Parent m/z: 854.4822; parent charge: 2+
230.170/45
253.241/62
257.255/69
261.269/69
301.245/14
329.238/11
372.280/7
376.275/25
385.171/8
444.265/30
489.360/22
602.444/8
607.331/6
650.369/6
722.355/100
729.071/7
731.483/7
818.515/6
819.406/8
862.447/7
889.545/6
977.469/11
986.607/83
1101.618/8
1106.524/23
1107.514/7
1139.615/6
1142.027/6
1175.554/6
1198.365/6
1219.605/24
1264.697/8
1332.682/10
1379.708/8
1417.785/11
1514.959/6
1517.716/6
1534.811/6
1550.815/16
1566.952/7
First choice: [+229.1629]-VDYDPASEILK[+229.1629]
Probability correct: 99%
Bond coverage: 10 of 10
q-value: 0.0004
Measured neutral mass: 1706.950 Da
Peak labels:
230.170/45 <intact tag>
253.241/62 <?>
257.255/69 <?>
261.269/69 <?>
301.245/14 <a1+>
329.238/11 <b1+>
372.280/7 <?>
376.275/25 <y1+>
385.171/8 <internal PASE>
444.265/30 <b2+>
489.360/22 <y2+>
602.444/8 <y3+>
607.331/6 <b3+>
650.369/6 <?>
722.355/100 <b4+>
729.071/7 <?>
731.483/7 <y4+>
818.515/6 <y5+>
819.406/8 <b5+>
862.447/7 <?>
889.545/6 <y6+>
977.469/11 <b7+>
986.607/83 <y7+>
1101.618/8 <?>
1106.524/23 <b8+>
1107.514/7 <?>
1139.615/6 <?>
1142.027/6 <?>
1175.554/6 <?>
1198.365/6 <?>
1219.605/24 <b9+>
1264.697/8 <y9+>
1332.682/10 <b10+>
1379.708/8 <y10+>
1417.785/11 <?>
1514.959/6 <?>
1517.716/6 <?>
1534.811/6 <?>
1550.815/16 <?>
1566.952/7 <?>

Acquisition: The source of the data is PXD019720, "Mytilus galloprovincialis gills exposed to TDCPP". Source organism: Mytilus galloprovincialis. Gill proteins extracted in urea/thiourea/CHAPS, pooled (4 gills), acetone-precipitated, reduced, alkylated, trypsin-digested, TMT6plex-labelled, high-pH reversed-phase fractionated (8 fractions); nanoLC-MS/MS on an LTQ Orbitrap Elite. The sample: run type: fraction series; material: gills; mixed conditions: control, solvent control (acetone) and TDCPP 10 µg/L at 7 and 28 days; extract: high pH reversed-phase peptide fraction; fraction: fraction 3. The digest was prepared with trypsin. Acquisition was done on LTQ Orbitrap Elite.